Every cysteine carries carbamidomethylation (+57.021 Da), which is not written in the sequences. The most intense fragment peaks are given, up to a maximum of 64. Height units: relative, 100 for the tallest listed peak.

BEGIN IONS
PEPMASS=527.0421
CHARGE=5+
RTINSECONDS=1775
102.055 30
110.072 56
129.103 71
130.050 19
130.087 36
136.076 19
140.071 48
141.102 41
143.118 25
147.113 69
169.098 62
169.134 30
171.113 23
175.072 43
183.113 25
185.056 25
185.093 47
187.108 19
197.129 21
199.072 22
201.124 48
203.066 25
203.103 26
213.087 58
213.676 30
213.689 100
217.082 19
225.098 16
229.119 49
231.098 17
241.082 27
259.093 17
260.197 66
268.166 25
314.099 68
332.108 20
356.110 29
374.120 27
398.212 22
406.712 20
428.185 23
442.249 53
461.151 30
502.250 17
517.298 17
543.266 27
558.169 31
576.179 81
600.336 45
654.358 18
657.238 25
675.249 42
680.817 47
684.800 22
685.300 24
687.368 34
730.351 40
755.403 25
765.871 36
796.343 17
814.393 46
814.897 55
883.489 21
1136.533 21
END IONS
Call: DSEEDVVETPAVSHDEHTHQEIK (confidence 99%)
Modified residues: none
Formula: C109H167N31O45
Theoretical neutral mass: 2630.1732 Da
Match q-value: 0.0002
Source protein: Lipoamide acyltransferase component of branched-chain alpha-keto acid dehydrogenase complex, mitochondrial (DBT, P11182)
Location: 145-167
Protein's organism: Homo sapiens
Precursor neutral mass: 2630.174 Da
Identified fragments: Imm-E (102.055), Imm-H (110.072), y1-H2O (129.103), y1-NH3 (130.087), PA-CO internal (141.102), AV-CO internal (143.118), y1 (147.113), PA internal (169.098), AV internal (171.113), a2 (175.072), b2-H2O (185.056), VS internal (187.108), SE-H2O internal (199.072), VE-CO internal (201.124), b2 (203.066), ET-CO internal (203.103), ET-H2O internal (213.087), SE internal (217.082), SH internal (225.098), VE internal (229.119), ET internal (231.098), EE-H2O internal (241.082), EE internal (259.093), y2 (260.197), PAV internal (268.166), b3-H2O (314.099), b3 (332.108), EED-H2O internal (356.110), EED internal (374.120), b4 (461.151), y8-H2O(2+) (502.250), y4 (517.298), y14(3+) (543.266), b5-H2O (558.169), b5 (576.179), y5 (654.358), b6-H2O (657.238), b6 (675.249), y11(2+) (680.817), y12(2+) (730.351), y6 (755.403), y13(2+) (765.871), y14(2+) (814.393), y14(2+) isotope (814.897), y9 (1136.533)

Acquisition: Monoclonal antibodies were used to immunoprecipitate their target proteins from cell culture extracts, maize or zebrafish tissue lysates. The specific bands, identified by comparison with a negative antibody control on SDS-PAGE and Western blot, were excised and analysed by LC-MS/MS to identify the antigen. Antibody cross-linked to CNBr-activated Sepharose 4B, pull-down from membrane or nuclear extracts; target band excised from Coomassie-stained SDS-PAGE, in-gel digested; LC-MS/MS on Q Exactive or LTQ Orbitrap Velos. Recorded for this sample: material: SDS-PAGE gel band of immunoprecipitate; treatment: immunoprecipitation with monoclonal antibody; extract: antibody pull-down, in-gel digest. Proteins were proteolysed with trypsin. The spectra were recorded with HCD fragmentation.